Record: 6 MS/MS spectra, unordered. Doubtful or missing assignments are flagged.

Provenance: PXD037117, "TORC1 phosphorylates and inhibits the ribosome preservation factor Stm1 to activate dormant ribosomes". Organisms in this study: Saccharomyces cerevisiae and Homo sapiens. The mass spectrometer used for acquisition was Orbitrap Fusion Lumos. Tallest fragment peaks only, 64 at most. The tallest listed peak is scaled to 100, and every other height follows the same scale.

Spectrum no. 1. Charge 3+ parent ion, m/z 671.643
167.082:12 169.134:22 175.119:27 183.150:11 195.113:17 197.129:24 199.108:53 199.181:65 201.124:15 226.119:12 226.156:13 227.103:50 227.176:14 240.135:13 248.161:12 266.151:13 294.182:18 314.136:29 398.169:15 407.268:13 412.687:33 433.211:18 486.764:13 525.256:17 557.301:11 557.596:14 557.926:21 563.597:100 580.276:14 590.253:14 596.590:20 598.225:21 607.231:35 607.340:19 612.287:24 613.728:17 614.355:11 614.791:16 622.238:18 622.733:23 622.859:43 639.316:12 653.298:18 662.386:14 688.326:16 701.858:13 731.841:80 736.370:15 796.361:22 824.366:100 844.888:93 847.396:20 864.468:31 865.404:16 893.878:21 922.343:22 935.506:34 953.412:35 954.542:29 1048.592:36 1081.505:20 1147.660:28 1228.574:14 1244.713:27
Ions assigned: y1 +R at 175.119; y8 at 922.343; y15^2 at 893.878; b2 +IL at 227.176; y5-H3PO4 at 525.256; y6-H3PO4 at 612.287; y8-H3PO4 at 824.366; y8-H3PO4^2 at 412.687; y9-H3PO4 at 953.412; y10-H3PO4 at 1081.505; y11-H3PO4 at 1228.574; y11-H3PO4^2 at 614.791; y12-H3PO4^2 at 688.326; y13-H3PO4^2 at 731.841; y14-H3PO4^2 at 796.361; y15-H3PO4^2 at 844.888; a2 at 199.181; int(PES) at 314.136; int(PESFFK) at 736.370
Top hit: ILPESFFKEPDSGS[Phospho]HSR
Confidence: toss-up, 60%
Next best: ILPESFFKEPDSGSHS[Phospho]R (long shot, 30%); ILPESFFKEPDS[Phospho]GSHSR (long shot, 5%)

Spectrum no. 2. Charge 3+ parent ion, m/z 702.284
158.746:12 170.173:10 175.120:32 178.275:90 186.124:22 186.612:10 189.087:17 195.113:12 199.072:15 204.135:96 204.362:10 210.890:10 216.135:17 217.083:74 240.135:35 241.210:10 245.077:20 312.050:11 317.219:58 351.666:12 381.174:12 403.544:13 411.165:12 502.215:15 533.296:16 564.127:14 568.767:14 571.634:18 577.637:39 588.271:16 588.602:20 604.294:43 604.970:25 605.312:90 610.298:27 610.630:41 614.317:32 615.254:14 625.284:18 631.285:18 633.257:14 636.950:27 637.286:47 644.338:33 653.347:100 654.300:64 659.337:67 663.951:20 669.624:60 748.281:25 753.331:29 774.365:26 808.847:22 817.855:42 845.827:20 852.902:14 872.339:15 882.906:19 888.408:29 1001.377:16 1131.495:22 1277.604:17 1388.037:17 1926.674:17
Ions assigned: y2 +GK at 204.135; y3 +I at 317.219; y5 +SE at 533.296; y8 +DGS[Phospho] at 872.339; y17^3 at 663.951; b2 +DE at 245.077; b4 +KE at 502.215; b5 +M at 633.257; b6 +D at 748.281; y2-H2O at 186.124; y7-H3PO4 at 659.337; y8-H3PO4 at 774.365; y9-H3PO4 at 888.408; y11-H3PO4 at 1131.495; y14-H3PO4^2 at 753.331; y15-H3PO4^2 at 817.855; b15-H3PO4^2 at 845.827; a2 at 217.083; precursor-H3PO4^3 at 669.624
Top hit: DEKEMDKENNDGS[Phospho]SEIGK
Confidence: very likely, 95%
Next best: DEKEMDKENNDGSS[Phospho]EIGK (long shot, 5%)

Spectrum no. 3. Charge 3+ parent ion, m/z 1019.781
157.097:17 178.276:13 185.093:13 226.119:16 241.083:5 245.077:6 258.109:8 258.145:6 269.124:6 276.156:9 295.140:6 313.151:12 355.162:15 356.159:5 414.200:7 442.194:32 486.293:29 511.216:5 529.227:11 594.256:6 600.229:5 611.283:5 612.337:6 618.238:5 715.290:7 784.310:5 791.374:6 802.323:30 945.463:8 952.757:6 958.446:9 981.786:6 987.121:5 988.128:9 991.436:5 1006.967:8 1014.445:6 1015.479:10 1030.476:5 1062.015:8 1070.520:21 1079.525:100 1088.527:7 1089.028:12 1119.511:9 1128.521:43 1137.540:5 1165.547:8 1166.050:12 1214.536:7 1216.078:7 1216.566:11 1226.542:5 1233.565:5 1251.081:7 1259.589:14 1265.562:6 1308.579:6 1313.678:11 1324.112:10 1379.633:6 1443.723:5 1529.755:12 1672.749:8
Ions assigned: nothing assigned
Top hit: no confident match

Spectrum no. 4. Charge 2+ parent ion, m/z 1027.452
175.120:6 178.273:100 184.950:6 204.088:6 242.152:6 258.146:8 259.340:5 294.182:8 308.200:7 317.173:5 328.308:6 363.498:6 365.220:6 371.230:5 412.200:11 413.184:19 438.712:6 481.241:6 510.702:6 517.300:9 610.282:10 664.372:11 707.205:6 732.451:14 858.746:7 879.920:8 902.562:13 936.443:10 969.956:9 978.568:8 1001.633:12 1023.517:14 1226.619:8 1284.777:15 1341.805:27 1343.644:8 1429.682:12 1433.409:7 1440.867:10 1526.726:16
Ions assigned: nothing assigned
Top hit: unassigned

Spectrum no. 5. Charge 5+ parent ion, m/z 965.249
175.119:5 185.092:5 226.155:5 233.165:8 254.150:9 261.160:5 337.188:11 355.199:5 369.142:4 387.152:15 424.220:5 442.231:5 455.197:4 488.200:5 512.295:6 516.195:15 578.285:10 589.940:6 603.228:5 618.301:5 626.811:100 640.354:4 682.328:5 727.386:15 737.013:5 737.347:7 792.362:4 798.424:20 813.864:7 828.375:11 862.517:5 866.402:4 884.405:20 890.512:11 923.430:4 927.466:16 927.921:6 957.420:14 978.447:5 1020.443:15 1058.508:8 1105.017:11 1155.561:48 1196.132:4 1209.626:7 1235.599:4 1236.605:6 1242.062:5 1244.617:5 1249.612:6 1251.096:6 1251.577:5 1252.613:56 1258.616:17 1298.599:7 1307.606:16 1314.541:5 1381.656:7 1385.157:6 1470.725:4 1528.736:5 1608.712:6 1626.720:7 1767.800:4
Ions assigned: y1 +R at 175.119; y4 +SHL at 512.295; y5 +Q at 640.354; y6 +S at 727.386; y7 +A at 798.424; y8 +E at 927.466; y9 +M at 1058.508; y10 +P at 1155.561; y10^2 at 578.285; y11 +P at 1252.613; y11^2 at 626.811; y12 +E at 1381.656; y14^2 +SD at 792.362; y16 +PS at 1767.800; y16^2 at 884.405; y16^3 at 589.940; y17^2 +S at 927.921; y18^2 +T at 978.447; y21^2 +PGV at 1105.017; y21^3 at 737.013; y34^3 at 1235.599; b2 +FL at 261.160; b10 at 1314.541; b21^2 at 1307.606; b23^3 +PG at 923.430; y11-NH3^2 at 618.301; y12-H2O^2 at 682.328; b8-H3PO4 at 1020.443; b13-H3PO4 at 1626.720; b13-H3PO4^2 at 813.864; b20-H2O^2 at 1242.062; b21-H3PO4^2 at 1258.616; b21-H2O^2 at 1298.599; a2 at 233.165; int(SP) at 185.092; int(PGV) at 254.150; int(PGVT) at 355.199; int(PSSD) at 387.152; int(PGVTS) at 442.231; int(EPPM) at 455.197; int(PSSDE) at 516.195; y21^3 13C at 737.347
Top hit: FLMEC[Carbamidomethyl]RNS[Phospho]PVTKT[Phospho]PPRDLPTIPGVTSPSSDEPPMEASQSHLR
Confidence: likely, 70%
Next best: FLMEC[Carbamidomethyl]RNS[Phospho]PVT[Phospho]KTPPRDLPTIPGVTSPSSDEPPMEASQSHLR (long shot, 25%)

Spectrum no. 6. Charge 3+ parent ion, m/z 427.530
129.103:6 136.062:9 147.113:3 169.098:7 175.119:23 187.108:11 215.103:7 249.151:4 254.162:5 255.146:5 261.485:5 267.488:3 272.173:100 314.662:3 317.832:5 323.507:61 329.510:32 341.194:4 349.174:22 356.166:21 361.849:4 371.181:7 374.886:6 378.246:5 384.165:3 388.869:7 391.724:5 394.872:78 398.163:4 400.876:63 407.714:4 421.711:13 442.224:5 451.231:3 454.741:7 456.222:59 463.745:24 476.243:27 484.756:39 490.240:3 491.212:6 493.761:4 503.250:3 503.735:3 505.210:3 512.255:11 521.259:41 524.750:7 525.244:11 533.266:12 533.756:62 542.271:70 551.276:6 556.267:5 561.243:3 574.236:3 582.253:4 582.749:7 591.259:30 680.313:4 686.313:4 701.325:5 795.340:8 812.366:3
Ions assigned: y1 +R at 175.119; y2 +P at 272.173; y8^3 at 356.166; y9^2 +D at 591.259; b2 +VD at 215.103; b6 at 686.313; b7^2 +R at 421.711; b8^2 +S[Phospho] at 505.210; y2-H2O at 254.162; y2-NH3 at 255.146; y3-H3PO4 at 341.194; y4-H3PO4^2 at 249.151; y6-H3PO4^2 at 391.724; y8-H3PO4^2 at 484.756; y9-H3PO4^2 at 542.271; y9-H2O^2 at 582.253; y9-NH3^2 at 582.749; b8-H3PO4^2 at 456.222; a2 at 187.108; precursor-H3PO4^3 at 394.872
Top hit: VDGERERS[Phospho]PR
Confidence: near certain, 99%